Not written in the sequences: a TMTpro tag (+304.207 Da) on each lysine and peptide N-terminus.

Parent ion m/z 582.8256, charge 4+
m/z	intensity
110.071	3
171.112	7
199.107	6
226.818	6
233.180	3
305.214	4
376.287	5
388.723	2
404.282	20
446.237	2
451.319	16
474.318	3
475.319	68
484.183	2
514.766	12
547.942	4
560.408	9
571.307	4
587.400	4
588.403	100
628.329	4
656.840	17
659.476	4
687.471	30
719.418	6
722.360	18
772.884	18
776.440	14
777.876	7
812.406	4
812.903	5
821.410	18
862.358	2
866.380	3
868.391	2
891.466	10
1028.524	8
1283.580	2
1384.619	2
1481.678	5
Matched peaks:
- y1, 451.319
- y3, 719.418
- y4, 776.440
- y4++, 388.723
- y5, 891.466
- y5++, 446.237
- y6, 1028.524
- y6++, 514.766
- y7++, 571.307
- y8++, 628.329
- y9++, 656.840
- y10++, 722.360
- y11++, 772.884
- y12++, 821.410
- y12+++, 547.942
- b1, 404.282
- b2, 475.319
- b3, 588.403
- b4, 687.471
- y12-H2O++, 812.406
- y12-NH3++, 812.903
- a1, 376.287
- a3, 560.408
- a4, 659.476
- PT-CO internal, 171.112
- PT internal, 199.107
- H immonium, 110.071
- cleaved tag, 305.214
Best candidate: VALVPTMGNLHDGHMK (almost certain)
Mods: only the fixed ones
Elemental formula: C90[13C]14H172N24[15N]4O27S2
Order not fixed by the main ion series: H14-M15

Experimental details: The proteins underwent trypsin digestion. Instrument | Orbitrap Fusion Lumos.